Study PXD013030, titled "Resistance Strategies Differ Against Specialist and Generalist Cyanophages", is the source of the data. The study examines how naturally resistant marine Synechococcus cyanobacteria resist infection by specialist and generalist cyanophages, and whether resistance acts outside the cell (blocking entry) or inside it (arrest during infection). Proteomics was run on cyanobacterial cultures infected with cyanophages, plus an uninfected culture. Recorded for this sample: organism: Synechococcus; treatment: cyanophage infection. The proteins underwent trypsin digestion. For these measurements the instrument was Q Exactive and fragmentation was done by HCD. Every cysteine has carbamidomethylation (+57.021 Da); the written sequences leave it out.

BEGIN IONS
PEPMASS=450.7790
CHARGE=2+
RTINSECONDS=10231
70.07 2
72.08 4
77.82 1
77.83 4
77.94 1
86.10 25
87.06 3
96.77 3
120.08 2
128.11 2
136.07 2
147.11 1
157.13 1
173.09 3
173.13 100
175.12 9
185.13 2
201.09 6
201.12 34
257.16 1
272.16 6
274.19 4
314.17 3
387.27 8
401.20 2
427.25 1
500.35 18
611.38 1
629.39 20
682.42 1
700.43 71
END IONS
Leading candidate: SLAELLVR
Confidence: very strong, 99%
Modified residues: none
Molecular formula: C40H73N11O12
Error: -0.6 ppm
Cleavages seen: 6 of 7
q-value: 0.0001
Measured neutral mass: 899.543 Da
Stretches of unproven order: S1-L2
What each peak is: 72.08 [Imm-V], 86.10 [Imm-L/I], 157.13 [internal LA-CO], 173.09 [internal AE-CO], 173.13 [a2], 175.12 [y1], 185.13 [internal LA], 201.09 [internal AE], 201.12 [b2], 257.16 [y2-NH3], 272.16 [b3], 274.19 [y2], 314.17 [internal LAE], 387.27 [y3], 401.20 [b4], 427.25 [internal LAEL], 500.35 [y4], 611.38 [y5-H2O], 629.39 [y5], 682.42 [y6-H2O], 700.43 [y6]